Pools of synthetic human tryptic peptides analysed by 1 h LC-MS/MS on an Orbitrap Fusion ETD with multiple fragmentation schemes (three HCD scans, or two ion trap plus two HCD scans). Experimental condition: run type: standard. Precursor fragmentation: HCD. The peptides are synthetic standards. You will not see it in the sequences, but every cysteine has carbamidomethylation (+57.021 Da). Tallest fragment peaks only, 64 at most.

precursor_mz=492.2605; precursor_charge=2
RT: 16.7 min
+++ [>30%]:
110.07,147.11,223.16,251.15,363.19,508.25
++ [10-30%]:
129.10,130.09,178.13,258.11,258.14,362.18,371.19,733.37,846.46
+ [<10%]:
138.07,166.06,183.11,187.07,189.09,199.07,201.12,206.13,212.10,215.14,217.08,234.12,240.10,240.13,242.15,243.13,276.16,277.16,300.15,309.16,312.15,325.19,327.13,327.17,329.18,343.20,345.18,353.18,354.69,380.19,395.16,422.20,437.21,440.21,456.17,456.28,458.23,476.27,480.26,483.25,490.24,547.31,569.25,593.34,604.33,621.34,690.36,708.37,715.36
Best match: HLEGAISEK (near certain)
Calculated mass: 982.5084 Da
Error: -1.9 ppm
Intensity explained: 89%
Measured neutral mass: 982.506 Da
Peak assignments:
imm H: 110.07
y1-H2O: 129.10
y1-NH3: 130.09
y1: 147.11
int. IS-H2O: 183.11
int. EG: 187.07
int. SE-CO: 189.09
int. SE-H2O: 199.07
int. IS: 201.12
int. LE-CO: 215.14
int. SE: 217.08
a2: 223.16
int. EGA-H2O: 240.10
int. GAI: 242.15
int. LE: 243.13
b2: 251.15
int. EGA: 258.11
y2-H2O: 258.14
y2: 276.16
int. LEG: 300.15
int. GAIS: 329.18
y3-H2O: 345.18
b7^2: 354.69
b3-H2O: 362.18
y3: 363.19
int. LEGA: 371.19
b3: 380.19
b4: 437.21
y4: 476.27
a5: 480.26
parent-H2O^2: 483.25
b5-H2O: 490.24
b5: 508.25
y5: 547.31
a6: 593.34
y6: 604.33
b6: 621.34
b7-H2O: 690.36
b7: 708.37
y7-H2O: 715.36
y7: 733.37
y8: 846.46